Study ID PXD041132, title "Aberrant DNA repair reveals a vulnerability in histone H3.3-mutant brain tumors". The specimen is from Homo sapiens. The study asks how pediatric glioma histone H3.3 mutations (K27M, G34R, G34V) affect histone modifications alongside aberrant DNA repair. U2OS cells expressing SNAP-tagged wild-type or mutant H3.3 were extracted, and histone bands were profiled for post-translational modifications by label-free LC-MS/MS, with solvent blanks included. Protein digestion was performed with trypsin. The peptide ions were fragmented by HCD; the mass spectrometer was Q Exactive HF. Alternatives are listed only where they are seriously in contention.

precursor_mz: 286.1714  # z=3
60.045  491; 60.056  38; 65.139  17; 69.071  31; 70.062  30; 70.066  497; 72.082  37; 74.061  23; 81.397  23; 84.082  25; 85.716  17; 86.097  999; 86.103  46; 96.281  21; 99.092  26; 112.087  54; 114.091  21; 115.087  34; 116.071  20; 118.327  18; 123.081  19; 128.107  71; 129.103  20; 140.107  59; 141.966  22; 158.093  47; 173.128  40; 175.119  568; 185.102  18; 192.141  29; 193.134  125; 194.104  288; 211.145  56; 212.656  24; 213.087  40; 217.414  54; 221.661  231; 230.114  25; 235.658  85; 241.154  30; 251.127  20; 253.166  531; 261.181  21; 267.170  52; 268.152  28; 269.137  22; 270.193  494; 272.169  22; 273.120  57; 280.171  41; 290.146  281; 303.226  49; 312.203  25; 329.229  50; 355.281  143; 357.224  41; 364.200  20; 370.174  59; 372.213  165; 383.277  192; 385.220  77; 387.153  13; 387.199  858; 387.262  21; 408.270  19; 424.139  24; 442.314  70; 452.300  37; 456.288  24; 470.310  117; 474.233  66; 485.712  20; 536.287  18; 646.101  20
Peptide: LRISPDR
P(correct): 0.99
Chemical formula: C36H65N13O11; Precursor error: -0.3 ppm; Intensity explained: 78%; Bonds covered: 6 of 6; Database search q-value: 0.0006; Protein's organism: Homo sapiens; Order taken from the database: none
Explained peaks: 60.045 S immonium | 70.066 P immonium | 86.097 L/I immonium | 112.087 R-NH3 immonium | 158.093 y1-NH3 | 175.119 y1 | 192.141 b3^2+ | 194.104 y3^2+ | 213.087 int. PD | 235.658 b4^2+ | 253.166 b2-NH3 | 270.193 b2 | 273.120 y2-NH3 | 280.171 prec-H2O^3+ | 290.146 y2 | 355.281 a3 | 357.224 int. RIS | 370.174 y3-NH3 | 372.213 y6^2+ | 383.277 b3 | 387.199 y3 | 442.314 a4 | 452.300 b4-H2O | 470.310 b4 | 474.233 y4